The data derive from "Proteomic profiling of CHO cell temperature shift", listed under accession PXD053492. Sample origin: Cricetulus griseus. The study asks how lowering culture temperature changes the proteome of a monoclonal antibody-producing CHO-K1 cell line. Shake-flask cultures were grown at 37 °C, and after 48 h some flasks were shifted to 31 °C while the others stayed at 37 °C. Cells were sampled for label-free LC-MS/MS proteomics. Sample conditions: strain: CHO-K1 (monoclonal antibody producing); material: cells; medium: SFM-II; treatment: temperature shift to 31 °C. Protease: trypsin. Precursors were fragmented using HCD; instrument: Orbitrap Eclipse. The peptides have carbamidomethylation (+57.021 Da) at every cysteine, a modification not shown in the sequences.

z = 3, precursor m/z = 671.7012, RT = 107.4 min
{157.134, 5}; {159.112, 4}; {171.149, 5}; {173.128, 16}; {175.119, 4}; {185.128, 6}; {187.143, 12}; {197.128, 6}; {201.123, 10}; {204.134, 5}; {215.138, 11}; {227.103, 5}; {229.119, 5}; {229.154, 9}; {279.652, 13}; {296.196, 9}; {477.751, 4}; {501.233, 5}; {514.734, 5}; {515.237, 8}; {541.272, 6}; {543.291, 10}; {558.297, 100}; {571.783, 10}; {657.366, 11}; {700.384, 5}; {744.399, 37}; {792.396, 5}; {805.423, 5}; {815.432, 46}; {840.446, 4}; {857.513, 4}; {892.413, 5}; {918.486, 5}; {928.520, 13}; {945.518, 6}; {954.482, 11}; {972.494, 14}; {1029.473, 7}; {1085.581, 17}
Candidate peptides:
* ITVASLDASNLLASVPASQR (0.90)
Mods: none
Elemental formula: C86H149N25O30
Theoretical neutral mass: 2012.0902 Da
Precursor mass error: -4.2 ppm
Intensity explained: 77%
Bonds covered: 9 of 19
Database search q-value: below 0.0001
Neutral mass: 2012.082 Da
Peaks accounted for: 157.134 -> internal-LA-CO; 173.128 -> internal-TV-CO; 175.119 -> y1; 185.128 -> internal-LA; 187.143 -> a2; 197.128 -> b2-H2O; 201.123 -> internal-TV; 215.138 -> b2; 229.119 -> internal-LD; 279.652 -> y5++; 296.196 -> b3-H2O; 541.272 -> y5-NH3; 558.297 -> y5; 657.366 -> y6; 700.384 -> b7; 744.399 -> y7; 815.432 -> y8; 840.446 -> b9-H2O; 928.520 -> y9; 954.482 -> b10-H2O; 972.494 -> b10; 1085.581 -> b11